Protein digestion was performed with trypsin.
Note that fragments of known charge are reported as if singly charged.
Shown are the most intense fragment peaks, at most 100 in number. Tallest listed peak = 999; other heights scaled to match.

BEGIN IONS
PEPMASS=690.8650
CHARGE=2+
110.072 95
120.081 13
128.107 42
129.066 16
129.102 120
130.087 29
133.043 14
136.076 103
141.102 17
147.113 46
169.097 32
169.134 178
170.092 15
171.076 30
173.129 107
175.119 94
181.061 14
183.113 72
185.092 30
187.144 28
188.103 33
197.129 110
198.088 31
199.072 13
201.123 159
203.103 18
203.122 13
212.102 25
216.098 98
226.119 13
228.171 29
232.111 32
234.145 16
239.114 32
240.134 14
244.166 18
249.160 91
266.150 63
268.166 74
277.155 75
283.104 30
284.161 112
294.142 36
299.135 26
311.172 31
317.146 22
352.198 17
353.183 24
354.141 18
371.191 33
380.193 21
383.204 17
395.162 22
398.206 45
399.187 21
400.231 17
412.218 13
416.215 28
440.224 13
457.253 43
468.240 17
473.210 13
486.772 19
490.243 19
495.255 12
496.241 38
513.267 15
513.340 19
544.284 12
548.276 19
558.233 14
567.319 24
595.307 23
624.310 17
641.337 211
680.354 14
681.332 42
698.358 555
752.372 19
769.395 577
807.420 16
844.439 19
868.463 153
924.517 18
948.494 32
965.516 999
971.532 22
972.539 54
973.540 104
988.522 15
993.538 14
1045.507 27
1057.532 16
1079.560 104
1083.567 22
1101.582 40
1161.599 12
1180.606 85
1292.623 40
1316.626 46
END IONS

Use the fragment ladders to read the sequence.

Since the precursor at m/z 690.8650 has charge 2+, its neutral mass is 1379.715 Da.

For the y series, read from the C-terminus and start from water plus a proton (19.018):
y1 175.119: +156.101 = R
y3 400.231: +225.112 = perhaps P + Q (order unknown)
y4 457.253: +57.022 = G
y5 544.284: +87.031 = S
y6 641.337: +97.053 = P
y7 698.358: +57.021 = G
y8 769.395: +71.037 = A
y9 868.463: +99.068 = V
y10 965.516: +97.053 = P
y11 1079.560: +114.044 = N
y12 1180.606: +101.046 = T
Step from the last y ion to MH+: 200.12 = perhaps L/I + S, or T + V (order unknown)

For the b series, read from the N-terminus and start from a proton (1.007):
b2 201.123: +200.116 = perhaps L/I + S, or T + V (order unknown)
b4 416.215: +215.092 = perhaps N + T, or Q + S (order unknown)
b5 513.267: +97.052 = P

Result: [gap 200.116]TNPVAGPSG[gap 225.112]R, incomplete where a mass is shown.

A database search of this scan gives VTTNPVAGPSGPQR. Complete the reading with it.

200.116: VT, 200.116 by calculation
225.112: PQ, 225.111 by calculation
Calculated mass 1379.716 Da; observed 1379.715 Da.

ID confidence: 0.99
Assigned peaks:
129.07 AG internal
169.13 PV-CO internal
173.13 a2
175.12 y1
183.11 b2-H2O
185.09 PS internal
188.10 TN-CO internal
197.13 PV internal
198.09 TN-H2O internal
201.12 b2
203.10 TT internal
212.10 NP internal
216.10 TN internal
226.12 PQ internal
268.17 PVA internal
284.16 b3-H2O
299.14 GPSG internal
311.17 NPV internal
317.15 TTN internal
383.20 y3-NH3
398.21 b4-H2O
399.19 b4-NH3
400.23 y3
412.22 TNPV internal
416.22 b4
440.22 y4-NH3
457.25 y4
495.26 b5-H2O
496.24 b5-NH3
513.27 b5
544.28 y5
595.31 b6-NH3
624.31 y6-NH3
641.34 y6
680.35 y7-H2O
681.33 y7-NH3
698.36 y7
752.37 y8-NH3
769.40 y8
868.46 y9
948.49 y10-NH3
965.52 y10
1079.56 y11
1180.61 y12